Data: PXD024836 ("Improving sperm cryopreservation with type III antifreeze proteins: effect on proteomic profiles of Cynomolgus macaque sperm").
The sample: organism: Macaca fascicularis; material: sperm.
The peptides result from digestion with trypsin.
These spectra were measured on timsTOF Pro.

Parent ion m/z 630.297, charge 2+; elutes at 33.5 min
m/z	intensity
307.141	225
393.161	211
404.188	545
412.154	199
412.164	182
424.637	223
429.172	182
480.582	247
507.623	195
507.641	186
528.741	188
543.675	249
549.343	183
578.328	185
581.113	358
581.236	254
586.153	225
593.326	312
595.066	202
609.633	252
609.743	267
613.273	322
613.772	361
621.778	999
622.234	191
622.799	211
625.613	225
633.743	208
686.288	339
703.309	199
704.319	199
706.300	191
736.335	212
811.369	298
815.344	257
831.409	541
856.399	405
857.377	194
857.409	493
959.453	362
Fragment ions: 307.14 y2 +C(cam)K, 703.31 y6, 831.41 y7 +K, 856.40 b7, 686.29 y6-NH3, 528.74 y9-NH3++, 412.16 b3-NH3, 621.78 precursor-NH3++
Sequence: WNQKQGNPC(cam)K
Est. probability: 0.60
Measured neutral mass: 1258.579 Da